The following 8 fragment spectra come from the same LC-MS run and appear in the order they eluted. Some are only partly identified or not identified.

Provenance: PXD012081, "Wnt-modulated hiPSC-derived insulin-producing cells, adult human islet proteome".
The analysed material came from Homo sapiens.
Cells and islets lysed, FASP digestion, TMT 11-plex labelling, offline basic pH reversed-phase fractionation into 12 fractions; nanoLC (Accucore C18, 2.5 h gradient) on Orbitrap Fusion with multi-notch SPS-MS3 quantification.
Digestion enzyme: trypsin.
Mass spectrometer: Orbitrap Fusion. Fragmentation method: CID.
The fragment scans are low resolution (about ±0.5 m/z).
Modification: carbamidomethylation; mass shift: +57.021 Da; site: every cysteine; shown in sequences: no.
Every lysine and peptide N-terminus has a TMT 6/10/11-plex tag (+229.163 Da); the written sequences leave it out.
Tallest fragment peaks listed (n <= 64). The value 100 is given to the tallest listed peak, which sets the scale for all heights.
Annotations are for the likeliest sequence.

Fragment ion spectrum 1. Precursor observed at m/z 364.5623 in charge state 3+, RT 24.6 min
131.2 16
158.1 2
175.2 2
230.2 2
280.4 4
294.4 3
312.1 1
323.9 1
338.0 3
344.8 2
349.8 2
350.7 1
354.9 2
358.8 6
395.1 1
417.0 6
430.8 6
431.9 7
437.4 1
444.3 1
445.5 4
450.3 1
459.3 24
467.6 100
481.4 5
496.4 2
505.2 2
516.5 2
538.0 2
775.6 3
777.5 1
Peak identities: no ion series assigned
ID: no confident match

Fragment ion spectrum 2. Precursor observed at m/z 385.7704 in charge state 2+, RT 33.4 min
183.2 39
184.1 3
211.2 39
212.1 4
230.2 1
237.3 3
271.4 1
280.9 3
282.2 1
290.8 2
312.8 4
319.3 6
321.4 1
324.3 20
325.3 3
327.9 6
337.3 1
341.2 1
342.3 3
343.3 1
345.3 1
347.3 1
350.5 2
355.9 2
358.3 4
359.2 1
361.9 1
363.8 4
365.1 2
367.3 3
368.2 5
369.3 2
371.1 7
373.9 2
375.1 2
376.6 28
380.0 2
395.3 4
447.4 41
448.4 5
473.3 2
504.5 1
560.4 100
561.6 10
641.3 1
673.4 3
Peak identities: no ion series assigned
ID: no confident match

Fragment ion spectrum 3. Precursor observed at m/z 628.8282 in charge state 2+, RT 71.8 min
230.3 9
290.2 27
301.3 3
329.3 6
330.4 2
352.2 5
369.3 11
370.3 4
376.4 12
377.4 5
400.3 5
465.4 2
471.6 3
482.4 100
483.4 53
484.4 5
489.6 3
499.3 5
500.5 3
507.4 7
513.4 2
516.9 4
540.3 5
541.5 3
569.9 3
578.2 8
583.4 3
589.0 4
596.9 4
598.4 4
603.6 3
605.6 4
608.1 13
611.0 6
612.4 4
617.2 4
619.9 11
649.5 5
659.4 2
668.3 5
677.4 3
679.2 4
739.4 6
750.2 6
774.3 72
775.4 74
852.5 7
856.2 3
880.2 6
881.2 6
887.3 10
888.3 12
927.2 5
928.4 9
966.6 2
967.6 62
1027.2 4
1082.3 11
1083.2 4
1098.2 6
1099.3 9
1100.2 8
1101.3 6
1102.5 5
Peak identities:
- y2, 290.2
- b2, 540.3
- b3, 668.3
- b4, 739.4
- b5, 852.5
- b6, 967.6
- prec-H2O^2, 619.9
ID: FYQALDDR
Reliability: 80%

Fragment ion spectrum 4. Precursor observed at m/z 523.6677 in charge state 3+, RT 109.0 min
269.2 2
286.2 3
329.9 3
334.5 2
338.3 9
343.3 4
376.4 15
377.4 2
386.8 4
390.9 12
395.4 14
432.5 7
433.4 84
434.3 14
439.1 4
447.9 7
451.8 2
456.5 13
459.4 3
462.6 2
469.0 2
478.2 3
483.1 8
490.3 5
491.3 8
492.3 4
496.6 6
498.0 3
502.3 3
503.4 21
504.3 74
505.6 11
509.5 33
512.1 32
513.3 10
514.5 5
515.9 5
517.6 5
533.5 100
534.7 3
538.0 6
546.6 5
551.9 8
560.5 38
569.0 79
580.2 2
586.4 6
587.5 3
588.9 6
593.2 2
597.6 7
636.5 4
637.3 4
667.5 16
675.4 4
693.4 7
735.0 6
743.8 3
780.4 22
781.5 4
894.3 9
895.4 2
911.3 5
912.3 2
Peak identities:
- y1, 376.4
- y5^2, 395.4
- b1, 343.3
- b4, 667.5
- b5, 780.4
- b5^2, 390.9
- b9^2, 597.6
- y1+i, 377.4
- b5+i, 781.5
ID: LPNLLGRAEK
Reliability: 40%

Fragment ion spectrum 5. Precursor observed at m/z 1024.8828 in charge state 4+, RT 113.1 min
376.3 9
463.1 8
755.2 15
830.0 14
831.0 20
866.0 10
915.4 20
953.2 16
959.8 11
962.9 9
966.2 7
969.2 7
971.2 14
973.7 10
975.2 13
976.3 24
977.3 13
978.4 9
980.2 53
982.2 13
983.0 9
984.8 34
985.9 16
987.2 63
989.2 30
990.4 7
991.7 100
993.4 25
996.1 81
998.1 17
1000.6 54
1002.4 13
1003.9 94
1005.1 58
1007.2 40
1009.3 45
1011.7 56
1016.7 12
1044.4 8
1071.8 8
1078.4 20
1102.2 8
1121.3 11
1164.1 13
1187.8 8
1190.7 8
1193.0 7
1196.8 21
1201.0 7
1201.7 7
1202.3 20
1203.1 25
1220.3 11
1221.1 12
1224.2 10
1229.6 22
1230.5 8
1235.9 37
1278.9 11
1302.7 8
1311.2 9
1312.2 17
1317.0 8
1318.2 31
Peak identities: no ion series assigned
ID: no peptide assigned

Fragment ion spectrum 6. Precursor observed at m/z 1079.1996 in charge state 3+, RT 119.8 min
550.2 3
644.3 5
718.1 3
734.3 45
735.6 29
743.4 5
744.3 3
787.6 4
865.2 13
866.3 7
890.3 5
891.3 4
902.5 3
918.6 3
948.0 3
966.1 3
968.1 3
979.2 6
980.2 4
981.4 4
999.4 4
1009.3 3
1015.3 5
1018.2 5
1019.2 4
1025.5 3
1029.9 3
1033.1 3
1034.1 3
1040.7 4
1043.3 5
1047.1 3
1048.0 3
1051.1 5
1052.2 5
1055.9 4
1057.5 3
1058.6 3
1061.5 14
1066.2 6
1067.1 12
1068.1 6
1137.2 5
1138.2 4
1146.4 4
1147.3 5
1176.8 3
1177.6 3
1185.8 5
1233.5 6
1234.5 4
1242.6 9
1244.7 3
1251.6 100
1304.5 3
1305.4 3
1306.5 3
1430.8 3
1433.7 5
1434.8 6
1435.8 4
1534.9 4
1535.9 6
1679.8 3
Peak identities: no ion series assigned
ID: not identified

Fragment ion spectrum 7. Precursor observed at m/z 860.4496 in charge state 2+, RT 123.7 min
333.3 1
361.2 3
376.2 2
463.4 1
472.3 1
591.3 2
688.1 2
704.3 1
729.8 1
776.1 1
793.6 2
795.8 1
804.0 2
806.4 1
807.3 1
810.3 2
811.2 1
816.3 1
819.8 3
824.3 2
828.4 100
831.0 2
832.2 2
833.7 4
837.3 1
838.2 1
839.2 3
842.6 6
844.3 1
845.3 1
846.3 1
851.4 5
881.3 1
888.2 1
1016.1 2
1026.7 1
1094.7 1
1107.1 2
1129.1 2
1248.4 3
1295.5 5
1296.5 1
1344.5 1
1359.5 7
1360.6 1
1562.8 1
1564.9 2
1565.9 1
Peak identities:
- y12, 1359.5
- b1, 361.2
- prec-H2O^2, 851.4
- y12+i, 1360.6
ID: MPACNIM(ox)LLGAQR
Reliability: 55%

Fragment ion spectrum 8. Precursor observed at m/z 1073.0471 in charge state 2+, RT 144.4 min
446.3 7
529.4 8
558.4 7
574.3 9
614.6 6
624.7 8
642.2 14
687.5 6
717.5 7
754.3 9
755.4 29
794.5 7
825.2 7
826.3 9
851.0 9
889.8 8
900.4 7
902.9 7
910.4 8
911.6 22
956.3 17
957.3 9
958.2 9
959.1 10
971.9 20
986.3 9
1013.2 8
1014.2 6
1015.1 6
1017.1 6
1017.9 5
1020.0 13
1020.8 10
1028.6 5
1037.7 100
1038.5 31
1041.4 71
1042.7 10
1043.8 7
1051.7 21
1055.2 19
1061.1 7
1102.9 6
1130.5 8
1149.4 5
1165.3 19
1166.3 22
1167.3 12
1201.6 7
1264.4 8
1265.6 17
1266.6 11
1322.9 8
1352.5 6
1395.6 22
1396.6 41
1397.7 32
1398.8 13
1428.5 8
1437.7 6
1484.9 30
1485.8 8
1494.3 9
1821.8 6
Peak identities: no ion series assigned
ID: no peptide assigned